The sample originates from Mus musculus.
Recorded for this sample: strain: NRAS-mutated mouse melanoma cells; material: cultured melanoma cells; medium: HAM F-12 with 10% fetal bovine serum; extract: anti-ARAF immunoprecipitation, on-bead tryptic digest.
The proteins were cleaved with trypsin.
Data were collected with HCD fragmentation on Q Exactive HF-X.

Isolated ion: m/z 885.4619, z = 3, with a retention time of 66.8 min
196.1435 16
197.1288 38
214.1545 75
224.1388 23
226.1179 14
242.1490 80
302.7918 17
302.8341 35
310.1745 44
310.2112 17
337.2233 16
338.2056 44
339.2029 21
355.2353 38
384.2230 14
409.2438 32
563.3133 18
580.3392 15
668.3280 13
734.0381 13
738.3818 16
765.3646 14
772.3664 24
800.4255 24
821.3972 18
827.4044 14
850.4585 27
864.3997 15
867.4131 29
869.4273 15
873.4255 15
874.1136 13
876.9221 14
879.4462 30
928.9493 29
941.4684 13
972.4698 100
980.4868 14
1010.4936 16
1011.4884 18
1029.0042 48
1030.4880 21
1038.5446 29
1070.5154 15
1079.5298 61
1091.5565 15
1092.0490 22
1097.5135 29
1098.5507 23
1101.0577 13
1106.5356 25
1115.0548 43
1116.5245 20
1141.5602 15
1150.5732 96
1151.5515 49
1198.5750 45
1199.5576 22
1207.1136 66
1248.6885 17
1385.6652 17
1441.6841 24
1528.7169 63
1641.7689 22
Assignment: QLIAATISSQISGSVTSENVSRDYK [0.99]
Mods: none; Elemental formula: C112H188N32O42; Calculated monoisotopic mass: 2653.3559 Da; Precursor error: +3.0 ppm; Matched intensity: 62%; Bond coverage: 15 of 24; Protein: Phosphatidylinositol-3-phosphate phosphatase MTMR1 (Mtmr1, Q9Z2C4); Protein's organism: Mus musculus; Order taken from the database: Q1-L2, S9-Q10, G13-V15, E18-V20, S21-D23, Y24-K25
What each peak is:
- a2, 214.1545
- b2-H2O, 224.1388
- b2, 242.1490
- y2, 310.1745
- b3-H2O, 337.2233
- b3-NH3, 338.2056
- b3, 355.2353
- b4-NH3, 409.2438
- b6-H2O, 580.3392
- y5, 668.3280
- y15²⁺, 821.3972
- y16-NH3²⁺, 876.9221
- precursor-H2O³⁺, 879.4462
- y17²⁺, 928.9493
- y18²⁺, 972.4698
- y8, 1010.4936
- y8 iso1, 1011.4884
- y19²⁺, 1029.0042
- y20-H2O²⁺, 1070.5154
- y20²⁺, 1079.5298
- y9, 1097.5135
- y21-NH3²⁺, 1106.5356
- y21²⁺, 1115.0548
- y22-H2O²⁺, 1141.5602
- y22²⁺, 1150.5732
- y10, 1198.5750
- y23²⁺, 1207.1136
- y13, 1441.6841
- y14, 1528.7169